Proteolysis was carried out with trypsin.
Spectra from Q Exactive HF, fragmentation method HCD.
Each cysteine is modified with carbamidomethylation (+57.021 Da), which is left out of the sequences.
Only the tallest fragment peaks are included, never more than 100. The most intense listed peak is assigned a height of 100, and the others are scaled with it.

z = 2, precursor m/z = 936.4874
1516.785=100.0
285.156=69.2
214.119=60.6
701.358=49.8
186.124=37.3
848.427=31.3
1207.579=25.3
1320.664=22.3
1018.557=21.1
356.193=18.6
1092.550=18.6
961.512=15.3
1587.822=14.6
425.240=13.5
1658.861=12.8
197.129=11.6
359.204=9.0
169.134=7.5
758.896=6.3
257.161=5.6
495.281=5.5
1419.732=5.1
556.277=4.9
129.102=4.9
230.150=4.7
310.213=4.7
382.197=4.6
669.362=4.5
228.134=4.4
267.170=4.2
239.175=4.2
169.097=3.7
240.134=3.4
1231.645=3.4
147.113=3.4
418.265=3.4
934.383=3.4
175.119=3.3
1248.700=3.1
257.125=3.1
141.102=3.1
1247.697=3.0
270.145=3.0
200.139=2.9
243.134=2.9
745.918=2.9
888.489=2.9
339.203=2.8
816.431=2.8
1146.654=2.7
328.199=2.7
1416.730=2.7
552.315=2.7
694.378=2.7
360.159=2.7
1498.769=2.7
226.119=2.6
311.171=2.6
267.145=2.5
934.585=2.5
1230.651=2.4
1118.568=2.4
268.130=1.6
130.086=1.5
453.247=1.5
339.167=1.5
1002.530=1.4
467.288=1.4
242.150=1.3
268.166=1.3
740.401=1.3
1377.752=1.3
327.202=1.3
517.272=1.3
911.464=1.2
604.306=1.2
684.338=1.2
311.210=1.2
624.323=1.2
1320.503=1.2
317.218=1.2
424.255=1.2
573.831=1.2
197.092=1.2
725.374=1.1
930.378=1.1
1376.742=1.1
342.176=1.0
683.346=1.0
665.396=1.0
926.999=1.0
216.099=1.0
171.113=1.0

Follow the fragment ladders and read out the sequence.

A neutral mass of 1870.960 Da follows from the precursor at m/z 936.4874 with charge 2+.

y ladder, starting at 19.018 for water plus a proton, read from the C-terminus:
y1 175.119: +156.101 = R
y3 359.204: +184.085 = possibly P + S
y5 517.272: +158.068 = possibly A + S, or G + T
y6 604.306: +87.034 = S
y7 701.358: +97.052 = P
y8 848.427: +147.069 = F
y9 961.512: +113.085 = L/I
y10 1092.550: +131.038 = M
y11 1207.579: +115.029 = D
y12 1320.664: +113.085 = L/I
y13 1419.732: +99.068 = V
y14 1516.785: +97.053 = P
y15 1587.822: +71.037 = A
y16 1658.861: +71.039 = A
Gap from the last y ion to MH+: 213.11 = possibly G + R, or N + V

b ladder, read from the N-terminal end, beginning with a proton (1.007):
b2 214.119: +213.112 = possibly G + R, or N + V
b3 285.156: +71.037 = A
b4 356.193: +71.037 = A
b5 453.247: +97.054 = P
b6 552.315: +99.068 = V
b7 665.396: +113.081 = L/I
b9 911.464: +246.068 = possibly D + M

These singly charged ions give only part of the sequence: [213.112 Da]AAPVLDMLFPS[158.068 Da][184.085 Da]R. Each L may be isoleucine.

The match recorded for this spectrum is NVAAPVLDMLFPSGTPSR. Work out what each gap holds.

213.112 Da is NV, whose residues add up to 213.111.
158.068 Da is GT, whose residues add up to 158.069.
184.085 Da is PS, whose residues add up to 184.085.
Its calculated mass is 1870.961 Da, and the precursor gives 1870.960.

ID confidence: 0.99
Assigned peaks:
- 141.102: int(AP-CO)
- 169.097: int(AP)
- 169.134: int(PV-CO)
- 171.113: int(VA)
- 175.119: y1
- 186.124: a2
- 197.092: b2-NH3
- 197.129: int(PV)
- 214.119: b2
- 240.134: int(AAP)
- 242.150: int(VAA)
- 257.161: a3
- 267.145: b3-H2O
- 268.130: b3-NH3
- 268.166: int(APV)
- 285.156: b3
- 310.213: int(PVL)
- 328.199: a4
- 339.167: b4-NH3
- 339.203: int(VAAP)
- 342.176: y3-NH3
- 356.193: b4
- 359.204: y3
- 360.159: int(LDM)
- 425.240: int(PVLD)
- 453.247: b5
- 517.272: y5
- 552.315: b6
- 556.277: int(PVLDM)
- 604.306: y6
- 665.396: b7
- 669.362: int(PVLDML)
- 683.346: y7-H2O
- 684.338: y7-NH3
- 701.358: y7
- 758.896: y14(2+)
- 848.427: y8
- 911.464: b9
- 961.512: y9
- 1092.550: y10
- 1207.579: y11
- 1320.664: y12
- 1419.732: y13
- 1498.769: y14-H2O
- 1516.785: y14
- 1587.822: y15
- 1658.861: y16